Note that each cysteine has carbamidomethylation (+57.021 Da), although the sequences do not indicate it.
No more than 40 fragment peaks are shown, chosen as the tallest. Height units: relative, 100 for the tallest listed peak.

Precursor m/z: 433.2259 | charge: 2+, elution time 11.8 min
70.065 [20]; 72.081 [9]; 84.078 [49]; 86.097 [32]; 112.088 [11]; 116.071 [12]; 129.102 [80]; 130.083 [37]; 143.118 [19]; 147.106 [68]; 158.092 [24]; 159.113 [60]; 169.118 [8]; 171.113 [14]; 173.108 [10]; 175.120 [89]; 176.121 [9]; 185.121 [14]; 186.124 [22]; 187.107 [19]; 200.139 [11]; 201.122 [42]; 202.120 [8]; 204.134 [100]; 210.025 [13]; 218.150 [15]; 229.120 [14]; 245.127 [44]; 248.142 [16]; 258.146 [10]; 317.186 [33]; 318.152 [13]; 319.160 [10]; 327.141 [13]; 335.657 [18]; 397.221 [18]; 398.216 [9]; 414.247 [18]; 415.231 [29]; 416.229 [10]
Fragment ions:
immonium V: 72.081
y1-H2O: 129.102
a2: 159.113
b2: 187.107
y2-H2O: 200.139
y2-NH3: 201.122
y2: 218.150
Proposed sequence: SVKDAM[+15.9949]AK
P(correct): 90%
PTMs: oxidation on M6
Elemental formula: C35H64N10O13S
Precursor mass error: -0.3 ppm
Intensity explained: 22%
Cleavages seen: 2 of 7
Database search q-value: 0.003
Protein match: Reticulon-4 (Rtn4, Q99P72)
Position in protein: 1142-1149
Taxon: Mus musculus
Order not fixed by the main ion series: S1-V2, K3-M6, A7-K8

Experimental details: The sample analysed here came from Mus musculus. The sample: strain: C57BL/6J; material: brain extracellular vesicles. For digestion, trypsin was used. For these measurements the instrument was Q Exactive HF.